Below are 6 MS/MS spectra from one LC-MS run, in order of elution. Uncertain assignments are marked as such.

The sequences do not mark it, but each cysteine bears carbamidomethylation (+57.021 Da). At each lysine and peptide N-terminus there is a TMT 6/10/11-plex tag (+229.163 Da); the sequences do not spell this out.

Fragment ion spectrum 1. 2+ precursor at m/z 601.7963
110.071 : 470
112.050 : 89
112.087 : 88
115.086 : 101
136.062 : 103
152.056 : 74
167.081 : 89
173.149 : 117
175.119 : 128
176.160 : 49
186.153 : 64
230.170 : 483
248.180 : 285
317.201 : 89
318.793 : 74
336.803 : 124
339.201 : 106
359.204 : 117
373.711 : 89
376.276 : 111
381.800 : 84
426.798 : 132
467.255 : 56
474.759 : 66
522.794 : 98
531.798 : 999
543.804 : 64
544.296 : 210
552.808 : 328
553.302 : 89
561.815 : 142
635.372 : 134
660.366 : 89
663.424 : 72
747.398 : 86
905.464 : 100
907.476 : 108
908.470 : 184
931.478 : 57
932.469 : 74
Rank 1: SFGRS(ph)PSR, strong, 95%
Annotated peaks: 112.087 is R-NH3 immonium, 175.119 is y1, 230.170 is intact tag, 317.201 is b1, 339.201 is b4^2, 359.204 is y3, 373.711 is b5-H3PO4^2, 552.808 is prec-H3PO4^2, 660.366 is b4-NH3

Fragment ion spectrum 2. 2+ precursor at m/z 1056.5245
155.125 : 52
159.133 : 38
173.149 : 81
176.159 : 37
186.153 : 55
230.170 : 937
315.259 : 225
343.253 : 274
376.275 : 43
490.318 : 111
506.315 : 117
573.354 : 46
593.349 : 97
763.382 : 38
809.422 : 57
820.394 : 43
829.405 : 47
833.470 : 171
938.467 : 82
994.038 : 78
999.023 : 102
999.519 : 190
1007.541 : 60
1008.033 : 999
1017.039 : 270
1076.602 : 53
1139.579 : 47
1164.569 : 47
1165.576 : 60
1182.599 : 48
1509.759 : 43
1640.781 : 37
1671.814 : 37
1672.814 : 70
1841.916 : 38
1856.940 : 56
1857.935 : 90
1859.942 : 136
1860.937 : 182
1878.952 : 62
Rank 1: LYSSEESRPYT(ph)NK, very strong, 98%
Annotated peaks: 230.170 is intact tag, 315.259 is a1, 343.253 is b1, 376.275 is y1, 490.318 is y2, 506.315 is b2, 573.354 is y3-H3PO4, 593.349 is b3, 809.422 is b5, 833.470 is y5-H3PO4, 938.467 is b6, 1007.541 is prec-H3PO4^2, 1076.602 is y7-H3PO4, 1164.569 is b8-NH3, 1165.576 is b8-NH3 M+1, 1671.814 is y12-H3PO4, 1672.814 is y12-H3PO4 M+1

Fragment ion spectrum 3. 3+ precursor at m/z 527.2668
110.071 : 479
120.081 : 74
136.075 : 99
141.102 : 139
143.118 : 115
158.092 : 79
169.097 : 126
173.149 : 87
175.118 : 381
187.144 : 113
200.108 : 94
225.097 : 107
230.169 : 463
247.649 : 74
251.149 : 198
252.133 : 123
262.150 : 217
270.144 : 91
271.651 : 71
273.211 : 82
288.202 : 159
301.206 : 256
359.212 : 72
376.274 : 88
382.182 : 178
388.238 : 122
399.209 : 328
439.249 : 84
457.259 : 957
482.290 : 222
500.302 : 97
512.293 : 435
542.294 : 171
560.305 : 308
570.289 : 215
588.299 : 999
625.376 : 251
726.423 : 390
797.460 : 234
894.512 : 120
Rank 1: ASS(ph)MPATLLHSR, very strong, 98%
Annotated peaks: 110.071 is H immonium, 141.102 is internal PA-CO, 158.092 is y1-NH3, 169.097 is internal PA, 175.118 is y1, 200.108 is y3^2, 225.097 is internal HS, 230.169 is intact tag, 251.149 is internal LH, 252.133 is internal PAT-H2O, 262.150 is y2, 270.144 is internal PAT, 273.211 is a1, 301.206 is b1, 382.182 is y3-NH3, 388.238 is b2, 399.209 is y3, 439.249 is y8-NH3^2, 457.259 is b3-H3PO4, 512.293 is y4, 588.299 is b4-H3PO4, 625.376 is y5, 726.423 is y6, 797.460 is y7, 894.512 is y8

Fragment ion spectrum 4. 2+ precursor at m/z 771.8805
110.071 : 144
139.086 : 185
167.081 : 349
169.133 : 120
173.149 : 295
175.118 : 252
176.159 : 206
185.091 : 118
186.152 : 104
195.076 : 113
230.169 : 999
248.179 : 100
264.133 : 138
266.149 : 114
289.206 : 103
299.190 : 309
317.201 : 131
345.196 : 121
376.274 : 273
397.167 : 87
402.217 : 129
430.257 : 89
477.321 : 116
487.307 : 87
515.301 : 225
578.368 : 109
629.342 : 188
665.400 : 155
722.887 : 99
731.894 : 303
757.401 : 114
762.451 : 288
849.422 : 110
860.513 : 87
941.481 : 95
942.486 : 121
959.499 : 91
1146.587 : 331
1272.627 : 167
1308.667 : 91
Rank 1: S(ph)PSISNMAALSR, strong, 90%
Annotated peaks: 175.118 is y1, 230.169 is intact tag, 397.167 is b1, 722.887 is prec-H3PO4^2, 849.422 is y8, 1146.587 is y11

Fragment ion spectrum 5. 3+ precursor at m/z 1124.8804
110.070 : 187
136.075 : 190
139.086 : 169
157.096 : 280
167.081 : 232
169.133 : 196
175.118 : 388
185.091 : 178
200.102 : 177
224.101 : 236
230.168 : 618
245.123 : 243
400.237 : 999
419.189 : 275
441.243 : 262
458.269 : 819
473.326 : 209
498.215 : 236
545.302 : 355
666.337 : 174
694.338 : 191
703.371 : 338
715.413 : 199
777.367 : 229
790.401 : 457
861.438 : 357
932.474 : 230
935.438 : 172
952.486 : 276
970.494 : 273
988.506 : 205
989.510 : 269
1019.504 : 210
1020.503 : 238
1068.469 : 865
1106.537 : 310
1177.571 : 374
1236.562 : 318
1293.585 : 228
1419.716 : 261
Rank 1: TS(ph)PVTASDPAGPSYAAATLQASSAASSASPVSR, moderate, 70% or T(ph)SPVTASDPAGPSYAAATLQASSAASSASPVSR, very weak, 20%
Annotated peaks (top candidate): 136.075 is Y immonium, 157.096 is internal PS-CO, 167.081 is internal PS-H2O, 175.118 is y1, 185.091 is internal PS, 200.102 is internal QA, 230.168 is intact tag, 245.123 is y2-NH3, 400.237 is b2-H3PO4, 419.189 is internal PSYA, 441.243 is y4-NH3, 458.269 is y4, 498.215 is b2, 545.302 is y5, 666.337 is a4, 694.338 is b4, 703.371 is y7, 777.367 is b5-H2O, 790.401 is y8, 861.438 is y9, 932.474 is y10, 935.438 is b7-H2O, 970.494 is b8-H3PO4, 1019.504 is y11, 1020.503 is y11 M+1, 1068.469 is b8, 1106.537 is y12, 1177.571 is y13, 1236.562 is b10, 1293.585 is b11

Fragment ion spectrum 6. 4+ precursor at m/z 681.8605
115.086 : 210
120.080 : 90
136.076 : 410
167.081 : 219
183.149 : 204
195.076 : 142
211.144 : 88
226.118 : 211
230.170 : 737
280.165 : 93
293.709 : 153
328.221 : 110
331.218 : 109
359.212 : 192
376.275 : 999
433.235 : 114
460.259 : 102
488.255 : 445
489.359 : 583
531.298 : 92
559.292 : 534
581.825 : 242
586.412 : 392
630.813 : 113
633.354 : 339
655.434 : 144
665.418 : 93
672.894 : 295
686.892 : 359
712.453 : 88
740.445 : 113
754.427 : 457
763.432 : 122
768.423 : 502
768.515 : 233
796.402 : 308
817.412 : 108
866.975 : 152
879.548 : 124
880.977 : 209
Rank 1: EEAPAS(ph)PLRPLYPQIS(ph)PLK, very strong, 99%
Annotated peaks: 136.076 is Y immonium, 183.149 is internal PL-CO, 211.144 is internal PL, 226.118 is internal PQ, 230.170 is intact tag, 293.709 is y3^2, 328.221 is y4-H3PO4^2, 331.218 is a1, 359.212 is b1, 376.275 is y1, 460.259 is a2, 488.255 is b2, 489.359 is y2, 531.298 is a3, 559.292 is b3, 581.825 is b9-H3PO4^2, 586.412 is y3, 630.813 is b9^2, 655.434 is y4-H3PO4, 686.892 is b11-H3PO4^2, 740.445 is internal PLRPLY, 768.423 is b12-H3PO4^2, 768.515 is y5-H3PO4, 796.402 is b6-H3PO4, 817.412 is b12^2, 880.977 is b14-H3PO4^2

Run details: The material is from Homo sapiens. Cell lysates digested, labelled with tandem mass tags, phosphopeptides enriched by immobilized metal affinity chromatography (stepwise elution fractions); LC-MS/MS on a Q Exactive with MS2-based TMT quantitation. Cleaved with trypsin. The peptides were measured on Q Exactive.